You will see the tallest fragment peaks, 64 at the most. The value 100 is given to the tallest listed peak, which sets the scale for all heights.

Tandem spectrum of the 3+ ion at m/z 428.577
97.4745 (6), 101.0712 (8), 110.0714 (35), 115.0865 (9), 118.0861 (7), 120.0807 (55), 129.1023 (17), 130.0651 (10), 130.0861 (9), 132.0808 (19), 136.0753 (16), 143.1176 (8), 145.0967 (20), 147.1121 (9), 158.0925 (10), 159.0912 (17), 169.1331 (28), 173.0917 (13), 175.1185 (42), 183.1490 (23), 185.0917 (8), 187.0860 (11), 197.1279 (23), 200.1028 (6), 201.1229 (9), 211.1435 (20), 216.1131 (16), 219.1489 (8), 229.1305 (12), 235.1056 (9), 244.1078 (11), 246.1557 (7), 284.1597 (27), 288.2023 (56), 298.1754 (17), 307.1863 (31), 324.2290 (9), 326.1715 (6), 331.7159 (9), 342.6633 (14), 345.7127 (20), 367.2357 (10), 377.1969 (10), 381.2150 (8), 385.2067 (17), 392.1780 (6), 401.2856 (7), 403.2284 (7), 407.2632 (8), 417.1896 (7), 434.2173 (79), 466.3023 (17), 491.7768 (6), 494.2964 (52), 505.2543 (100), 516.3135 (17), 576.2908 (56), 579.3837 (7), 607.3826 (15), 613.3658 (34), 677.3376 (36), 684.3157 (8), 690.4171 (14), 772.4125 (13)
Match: PVSPLLTAAGMAR [very strong]
Modifications: none | Theoretical neutral mass: 1282.7067 Da | Bonds covered: 11 of 12 | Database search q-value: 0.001 | From protein: Creatine kinase U-type, mitochondrial (Ckmt1, P30275) | Protein positions: 231-243 | Observed mass: 1282.709 Da
Peak identities:
97.4745 6 ?
101.0712 8 ?
110.0714 35 ?
115.0865 9 ?
118.0861 7 ?
120.0807 55 ?
129.1023 17 ?
130.0651 10 ?
130.0861 9 ?
132.0808 19 ?
136.0753 16 ?
143.1176 8 ?
145.0967 20 internal TA-CO
147.1121 9 ?
158.0925 10 y1-NH3
159.0912 17 ?
169.1331 28 a2
173.0917 13 internal TA
175.1185 42 y1
183.1490 23 internal PL-CO
185.0917 8 internal SP
187.0860 11 ?
197.1279 23 b2
200.1028 6 internal AAG
201.1229 9 ?
211.1435 20 internal PL
216.1131 16 ?
219.1489 8 ?
229.1305 12 y2-NH3
235.1056 9 ?
244.1078 11 ?
246.1557 7 y2
284.1597 27 b3
288.2023 56 ?
298.1754 17 internal SPL
307.1863 31 ?
324.2290 9 internal PLL
326.1715 6 ?
331.7159 9 ?
342.6633 14 ?
345.7127 20 ?
367.2357 10 ?
377.1969 10 y3
381.2150 8 b4
385.2067 17 ?
392.1780 6 ?
401.2856 7 ?
403.2284 7 ?
407.2632 8 ?
417.1896 7 y4-NH3
434.2173 79 y4
466.3023 17 a5
491.7768 6 y10-H2O^2+
494.2964 52 b5
505.2543 100 y5
516.3135 17 ?
576.2908 56 y6
579.3837 7 a6
607.3826 15 b6
613.3658 34 ?
677.3376 36 y7
684.3157 8 ?
690.4171 14 b7-H2O
772.4125 13 y8-H2O

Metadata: Sample source (organism): Mus musculus. Sample details: genotype: wild type. Digestion enzyme: trypsin. Which instrument and fragmentation? Q Exactive Plus and HCD.